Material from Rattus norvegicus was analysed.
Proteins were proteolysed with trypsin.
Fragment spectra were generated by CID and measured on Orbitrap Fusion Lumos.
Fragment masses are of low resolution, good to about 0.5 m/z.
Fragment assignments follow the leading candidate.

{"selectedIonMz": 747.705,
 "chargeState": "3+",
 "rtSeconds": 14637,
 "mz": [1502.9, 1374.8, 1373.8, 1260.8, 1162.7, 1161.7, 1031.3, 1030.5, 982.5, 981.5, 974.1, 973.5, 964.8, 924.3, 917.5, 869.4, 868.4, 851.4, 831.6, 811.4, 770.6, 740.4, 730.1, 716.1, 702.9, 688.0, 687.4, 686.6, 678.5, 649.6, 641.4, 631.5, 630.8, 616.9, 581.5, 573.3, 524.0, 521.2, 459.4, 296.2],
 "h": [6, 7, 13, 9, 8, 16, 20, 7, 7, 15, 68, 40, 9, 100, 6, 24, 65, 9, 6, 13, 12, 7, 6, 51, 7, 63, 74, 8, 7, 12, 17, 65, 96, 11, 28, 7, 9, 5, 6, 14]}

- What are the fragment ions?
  {"296.2": "y(2) +NY", "740.4": "y(6)", "811.4": "y(7) +A", "868.4": "y(8) +G", "981.5": "y(9) +L", "641.4": "b(4)", "770.6": "b(5) +E", "917.5": "b(6) +F", "459.4": "b(6)++", "524.0": "b(7)++ +E", "1161.7": "b(8) +D", "581.5": "b(8)++", "1260.8": "b(9) +V", "630.8": "b(9)++", "1373.8": "b(10) +L", "687.4": "b(10)++", "716.1": "b(11)++ +G", "831.6": "b(13)++ +AC(cam)", "924.3": "b(15)++ +NA", "973.5": "b(16)++ +V", "1030.5": "b(17)++ +N", "851.4": "y(8)-NH3", "678.5": "b(10)-H2O++", "964.8": "b(16)-H2O++", "869.4": "y(8) iso1", "982.5": "y(9) iso1", "1162.7": "b(8) iso1", "1374.8": "b(10) iso1"}

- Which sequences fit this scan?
  (tmt)-QALVEFEDVLGAC(cam)NAVNY
Match confidence: confident

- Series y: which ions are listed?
  y2, y6, y7, y8 and y9.

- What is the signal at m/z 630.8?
  m/z 630.8 corresponds to b(9)++, i.e. the first 9 residues (QALVEFEDV), charge 2+.

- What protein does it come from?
  Heterogeneous nuclear ribonucleoprotein L (Hnrnpl, F1LQ48), residues 136 to 153.

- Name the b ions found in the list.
  b4, b5, b6, b7, b8, b9, b10, b11, b13, b15, b16 and b17.